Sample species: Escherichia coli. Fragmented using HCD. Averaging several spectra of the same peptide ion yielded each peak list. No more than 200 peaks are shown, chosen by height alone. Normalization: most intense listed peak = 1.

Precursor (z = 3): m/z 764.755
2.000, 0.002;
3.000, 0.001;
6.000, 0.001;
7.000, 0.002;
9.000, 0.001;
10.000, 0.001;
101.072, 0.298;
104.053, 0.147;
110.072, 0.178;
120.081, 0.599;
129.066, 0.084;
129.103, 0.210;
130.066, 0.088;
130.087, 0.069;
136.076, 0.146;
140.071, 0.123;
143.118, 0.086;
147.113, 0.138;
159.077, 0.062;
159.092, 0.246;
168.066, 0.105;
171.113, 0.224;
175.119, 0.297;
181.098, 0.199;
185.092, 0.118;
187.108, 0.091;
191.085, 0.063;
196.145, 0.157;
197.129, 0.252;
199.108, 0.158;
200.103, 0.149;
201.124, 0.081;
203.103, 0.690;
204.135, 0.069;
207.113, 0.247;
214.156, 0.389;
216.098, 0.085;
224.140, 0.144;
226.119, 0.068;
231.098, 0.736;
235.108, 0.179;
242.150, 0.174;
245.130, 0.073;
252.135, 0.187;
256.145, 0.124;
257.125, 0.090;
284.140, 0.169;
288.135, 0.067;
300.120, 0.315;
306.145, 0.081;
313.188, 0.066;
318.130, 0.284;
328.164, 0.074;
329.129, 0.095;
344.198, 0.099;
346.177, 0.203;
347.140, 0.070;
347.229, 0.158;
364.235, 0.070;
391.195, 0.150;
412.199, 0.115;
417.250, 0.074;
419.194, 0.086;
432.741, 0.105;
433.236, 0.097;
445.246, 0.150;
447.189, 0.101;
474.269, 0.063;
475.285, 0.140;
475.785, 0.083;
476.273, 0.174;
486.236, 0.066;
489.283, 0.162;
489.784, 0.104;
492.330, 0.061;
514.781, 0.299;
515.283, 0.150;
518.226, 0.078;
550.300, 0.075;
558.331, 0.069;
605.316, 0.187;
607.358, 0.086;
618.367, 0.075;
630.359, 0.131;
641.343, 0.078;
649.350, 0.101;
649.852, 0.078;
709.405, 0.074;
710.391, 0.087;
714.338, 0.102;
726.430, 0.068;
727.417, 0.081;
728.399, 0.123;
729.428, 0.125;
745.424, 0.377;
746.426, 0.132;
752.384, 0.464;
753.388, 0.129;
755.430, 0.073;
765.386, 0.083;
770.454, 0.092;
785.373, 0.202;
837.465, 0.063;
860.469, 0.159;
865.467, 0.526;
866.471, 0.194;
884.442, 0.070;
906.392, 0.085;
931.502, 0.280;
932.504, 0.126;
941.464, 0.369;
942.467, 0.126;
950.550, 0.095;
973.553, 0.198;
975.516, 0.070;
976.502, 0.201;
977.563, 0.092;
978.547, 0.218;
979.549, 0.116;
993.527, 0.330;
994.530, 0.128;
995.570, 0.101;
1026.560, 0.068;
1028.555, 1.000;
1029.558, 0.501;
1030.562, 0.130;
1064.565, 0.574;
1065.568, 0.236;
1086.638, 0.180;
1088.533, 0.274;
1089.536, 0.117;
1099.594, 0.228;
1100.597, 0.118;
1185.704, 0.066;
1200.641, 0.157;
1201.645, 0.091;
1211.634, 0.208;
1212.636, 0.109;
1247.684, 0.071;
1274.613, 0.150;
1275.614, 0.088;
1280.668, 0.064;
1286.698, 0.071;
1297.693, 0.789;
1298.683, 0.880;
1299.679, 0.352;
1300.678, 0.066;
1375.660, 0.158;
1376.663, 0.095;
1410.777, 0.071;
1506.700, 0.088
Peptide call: QLFDKLHLPTAPWQLLSER
Estimated confidence: firm, 99%
Calculated monoisotopic mass: 2291.2426 Da
Intensity explained: 40%
Peak assignments: 101.072 [a_1+], 110.072 [immonium H], 120.081 [immonium F], 159.092 [immonium W], 175.119 [y_1+], 214.156 [a_2+], 224.140 [b_2-H2O+], 242.150 [b_2+], 364.235 [int(LHL)], 391.195 [y_3+], 412.199 [int(PWQ)], 432.741 [b_7-H2O++], 433.236 [b_7-NH3++], 486.236 [b_4-H2O+], 489.283 [b_8-H2O++], 489.784 [b_8-H2O++ iso1], 492.330 [int(KLHL)], 514.781 [y_8++], 515.283 [y_8++ iso1], 550.300 [y_9++], 649.350 [y_11++], 649.852 [y_11++ iso1], 727.417 [b_6-H2O+], 728.399 [b_6-NH3+], 745.424 [b_6+], 746.426 [b_6+ iso1], 931.502 [y_7+], 932.504 [y_7+ iso1], 977.563 [b_8-H2O+], 978.547 [b_8-NH3+], 979.549 [b_8-NH3+ iso1], 995.570 [b_8+], 1028.555 [y_8+], 1029.558 [y_8+ iso1], 1030.562 [y_8+ iso2], 1099.594 [y_9+], 1100.597 [y_9+ iso1], 1200.641 [y_10+], 1201.645 [y_10+ iso1], 1247.684 [b_11-NH3+], 1280.668 [y_11-NH3+], 1297.693 [y_11+], 1298.683 [y_11+ iso1], 1299.679 [y_11+ iso2], 1300.678 [y_11+ iso3], 1410.777 [y_12+]